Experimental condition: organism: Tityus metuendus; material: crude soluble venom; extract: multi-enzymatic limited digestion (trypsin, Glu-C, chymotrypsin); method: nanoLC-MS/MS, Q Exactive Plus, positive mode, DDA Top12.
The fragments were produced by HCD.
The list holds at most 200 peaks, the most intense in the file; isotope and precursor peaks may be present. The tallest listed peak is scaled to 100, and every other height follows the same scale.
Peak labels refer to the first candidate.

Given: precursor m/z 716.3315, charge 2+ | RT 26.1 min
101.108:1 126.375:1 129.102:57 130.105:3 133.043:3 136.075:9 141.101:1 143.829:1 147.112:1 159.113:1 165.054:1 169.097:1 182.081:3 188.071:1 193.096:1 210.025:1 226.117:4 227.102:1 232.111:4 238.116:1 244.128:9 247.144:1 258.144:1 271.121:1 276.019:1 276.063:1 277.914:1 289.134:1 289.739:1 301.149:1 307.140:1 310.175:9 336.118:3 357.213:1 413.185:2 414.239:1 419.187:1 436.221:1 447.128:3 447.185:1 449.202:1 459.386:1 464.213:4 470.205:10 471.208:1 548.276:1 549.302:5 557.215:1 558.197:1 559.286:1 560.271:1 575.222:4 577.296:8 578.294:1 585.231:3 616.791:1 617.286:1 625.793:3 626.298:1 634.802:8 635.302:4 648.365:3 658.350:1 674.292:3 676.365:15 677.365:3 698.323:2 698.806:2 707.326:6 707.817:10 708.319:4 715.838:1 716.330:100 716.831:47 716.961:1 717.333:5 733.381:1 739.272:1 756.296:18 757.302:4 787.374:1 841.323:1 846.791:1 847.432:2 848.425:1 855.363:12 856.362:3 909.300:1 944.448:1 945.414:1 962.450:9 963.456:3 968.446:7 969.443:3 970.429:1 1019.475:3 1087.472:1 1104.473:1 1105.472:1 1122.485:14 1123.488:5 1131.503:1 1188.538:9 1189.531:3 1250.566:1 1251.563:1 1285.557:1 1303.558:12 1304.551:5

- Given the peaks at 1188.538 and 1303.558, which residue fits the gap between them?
  Observed difference: 115.020. Matching residue: aspartate (D). Residue mass: 115.027.

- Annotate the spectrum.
  182.081 is y1, 310.175 is y2, 413.185 is y3, 470.205 is y4, 585.231 is y5, 756.296 is y7, 855.363 is y8, 968.446 is y9, 1131.503 is y10, 1188.538 is y11, 1303.558 is y12, 244.128 is b2, 301.149 is b3, 464.213 is b4, 577.296 is b5, 676.365 is b6, 733.381 is b7, 847.432 is b8, 962.450 is b9, 1019.475 is b10, 1122.485 is b11, 625.793 is b12^2+, 739.272 is y7-NH3, 1285.557 is y12-H2O, 226.117 is b2-H2O, 227.102 is b2-NH3, 447.185 is b4-NH3, 559.286 is b5-H2O, 560.271 is b5-NH3, 658.350 is b6-H2O, 944.448 is b9-H2O, 1104.473 is b11-H2O, 616.791 is b12-H2O^2+, 101.108 is a1, 436.221 is a4, 549.302 is a5, 648.365 is a6, 707.326 is p-H2O^2+, 707.817 is p-NH3^2+, 716.330 is p^2+, 232.111 is internal CK, 276.063 is internal DGC, 289.134 is internal GCK, 336.118 is internal DGY, 449.202 is internal DGYL, 136.075 is imm. Y, 471.208 is y4 isotope, 578.294 is b5 isotope, 626.298 is b12^2+ isotope, 677.365 is b6 isotope, 708.319 is p-NH3^2+ isotope, 716.831 is p^2+ isotope, 717.333 is p^2+ 2nd isotope, 757.302 is y7 isotope, 856.362 is y8 isotope, 963.456 is b9 isotope, 969.443 is y9 isotope, 1105.472 is b11-H2O isotope, 1123.488 is b11 isotope, 1189.531 is y11 isotope, 1304.551 is y12 isotope

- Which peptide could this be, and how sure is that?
  KDGYLVGNDGCKY
Probability correct: 99%
Close rivals: none found

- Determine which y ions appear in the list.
  y1, y2, y3, y4, y5, y7, y8, y9, y10, y11 and y12.

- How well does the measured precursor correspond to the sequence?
  The m/z should be 716.3323 in theory, so the error is -1.1 ppm.

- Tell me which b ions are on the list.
  b2, b3, b4, b5, b6, b7, b8, b9, b10, b11 and b12.

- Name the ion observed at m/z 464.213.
  m/z 464.213, ion b4, the first 4 residues (KDGY), charge 1+.